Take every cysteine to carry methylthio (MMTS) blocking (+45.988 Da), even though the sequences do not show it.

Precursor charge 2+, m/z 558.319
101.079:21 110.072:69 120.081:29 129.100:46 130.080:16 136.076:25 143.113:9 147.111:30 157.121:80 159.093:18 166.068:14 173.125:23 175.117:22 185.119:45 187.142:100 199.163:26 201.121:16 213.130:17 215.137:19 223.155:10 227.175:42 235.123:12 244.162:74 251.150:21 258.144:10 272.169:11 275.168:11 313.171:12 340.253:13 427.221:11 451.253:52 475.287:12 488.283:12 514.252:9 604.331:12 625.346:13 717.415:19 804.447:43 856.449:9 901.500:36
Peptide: TLPSLESIQK (99%)
Protein: phosphatidylinositol-3,4,5-trisphosphate 5-phosphatase (INPP5D, A0A8V0ZTL7) | Protein's organism: Gallus gallus | Observed mass: 1114.623 Da
Interpreted peaks: a2 (187.142) | y8(2+) (451.253) | y7 (804.447) | y8 (901.500) | y1 (147.111) | y6 (717.415) | b2 (215.137) | y5 (604.331) | y4 (475.287) | int. PSLE (427.221) | y2 (275.168) | y2-NH3 (258.144) | int. PSLES (514.252)

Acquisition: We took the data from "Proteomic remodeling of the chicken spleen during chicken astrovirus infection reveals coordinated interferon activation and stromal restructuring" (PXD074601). Origin (species): Gallus gallus. Experimental condition: strain: specific-pathogen-free White Leghorn; material: spleen; time: 4 days post-infection. The digestion used trypsin. Analysis was carried out on Q Exactive.